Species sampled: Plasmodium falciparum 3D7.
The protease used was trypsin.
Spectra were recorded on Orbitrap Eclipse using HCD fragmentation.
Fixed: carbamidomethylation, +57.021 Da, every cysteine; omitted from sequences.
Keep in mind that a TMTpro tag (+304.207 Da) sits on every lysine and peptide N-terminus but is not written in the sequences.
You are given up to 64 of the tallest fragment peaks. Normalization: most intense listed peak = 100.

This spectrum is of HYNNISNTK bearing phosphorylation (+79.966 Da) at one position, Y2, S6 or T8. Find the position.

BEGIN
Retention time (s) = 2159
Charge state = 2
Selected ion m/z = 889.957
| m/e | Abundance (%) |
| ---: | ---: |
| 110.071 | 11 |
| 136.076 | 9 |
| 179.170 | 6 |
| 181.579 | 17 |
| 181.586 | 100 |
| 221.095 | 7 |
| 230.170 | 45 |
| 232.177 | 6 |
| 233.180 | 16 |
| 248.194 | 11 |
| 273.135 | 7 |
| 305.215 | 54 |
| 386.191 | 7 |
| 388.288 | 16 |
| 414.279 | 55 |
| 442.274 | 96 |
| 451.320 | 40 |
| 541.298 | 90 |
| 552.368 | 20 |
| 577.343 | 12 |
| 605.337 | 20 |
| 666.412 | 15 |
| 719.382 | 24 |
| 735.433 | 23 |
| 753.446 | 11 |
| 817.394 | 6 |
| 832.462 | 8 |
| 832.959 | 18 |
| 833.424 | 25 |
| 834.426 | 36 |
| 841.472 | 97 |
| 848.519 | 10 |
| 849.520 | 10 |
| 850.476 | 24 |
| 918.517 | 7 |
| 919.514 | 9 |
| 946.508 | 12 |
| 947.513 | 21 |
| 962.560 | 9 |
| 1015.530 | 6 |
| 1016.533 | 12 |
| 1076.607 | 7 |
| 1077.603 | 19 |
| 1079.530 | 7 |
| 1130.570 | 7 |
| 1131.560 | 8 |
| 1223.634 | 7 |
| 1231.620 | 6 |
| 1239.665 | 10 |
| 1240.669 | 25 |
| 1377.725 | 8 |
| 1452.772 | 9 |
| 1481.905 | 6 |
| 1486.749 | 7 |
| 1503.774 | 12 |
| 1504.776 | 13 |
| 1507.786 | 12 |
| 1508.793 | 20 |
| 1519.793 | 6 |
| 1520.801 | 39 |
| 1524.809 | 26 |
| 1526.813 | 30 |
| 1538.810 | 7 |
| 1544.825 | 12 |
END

Putting the modification on S6 matches y2 at 552.368 and y3 at 666.412; putting it on T8 does not. S6 fits b2 at 605.337, b3 at 719.382 and b4 at 833.424; the alternative, Y2, fails to. Site: S6. Peptide: HYNNIS(+79.97)NTK.

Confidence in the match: firm, 99%
Fragment matches: 451.320 -> y1 | 552.368 -> y2 | 666.412 -> y3 | 442.274 -> b1 | 605.337 -> b2 | 719.382 -> b3 | 833.424 -> b4 | 946.508 -> b5 | 735.433 -> y4-H3PO4 | 848.519 -> y5-H3PO4 | 962.560 -> y6-H3PO4 | 1076.607 -> y7-H3PO4 | 1239.665 -> y8-H3PO4 | 1015.530 -> b6-H3PO4 | 414.279 -> a1 | 577.343 -> a2 | 918.517 -> a5 | 110.071 -> imm(H) | 136.076 -> imm(Y) | 305.215 -> intact tag | 849.520 -> y5-H3PO4 M+1